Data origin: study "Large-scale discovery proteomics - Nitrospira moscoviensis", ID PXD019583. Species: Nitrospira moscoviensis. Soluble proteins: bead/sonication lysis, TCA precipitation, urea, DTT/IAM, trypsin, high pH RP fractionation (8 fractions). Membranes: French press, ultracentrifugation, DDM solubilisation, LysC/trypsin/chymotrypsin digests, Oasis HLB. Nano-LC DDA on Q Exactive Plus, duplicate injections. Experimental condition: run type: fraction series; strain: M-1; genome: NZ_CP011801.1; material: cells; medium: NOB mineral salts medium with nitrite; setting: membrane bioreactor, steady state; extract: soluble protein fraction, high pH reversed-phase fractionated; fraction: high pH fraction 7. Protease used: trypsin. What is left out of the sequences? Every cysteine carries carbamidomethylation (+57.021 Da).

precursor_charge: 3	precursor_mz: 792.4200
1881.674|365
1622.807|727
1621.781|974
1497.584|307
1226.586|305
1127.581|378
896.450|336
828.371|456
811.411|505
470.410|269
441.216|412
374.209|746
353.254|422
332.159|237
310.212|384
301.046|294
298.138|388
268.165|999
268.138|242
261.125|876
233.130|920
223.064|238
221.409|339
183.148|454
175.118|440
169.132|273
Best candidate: M(+15.99)ILPLGLPAEVGQIVSYHHER
Probability: 90%
Modified residues: oxidation on M1
Molecular formula: C107H171N29O30S
Monoisotopic mass: 2374.2467 Da
Precursor mass error: -3.6 ppm
From protein: Putative Response regulator with HD domain (NITMOv2_1447, A0A0K2GAG8)
Residues: 268-288
Observed mass: 2374.238 Da
Residues the ladder does not order: M1-I2, P4-L5, G6-L7, P8-V15, S16-H18, H19-E20
Marked peaks: int PLG = 268.165, y14 = 1621.781, a2 = 233.130, b2 = 261.125, b3 = 374.209, y14++ = 811.411, y6 = 828.371, y1 = 175.118, y3 = 441.216, int PAE = 298.138, b3-CH4SO = 310.212, y16++ = 896.450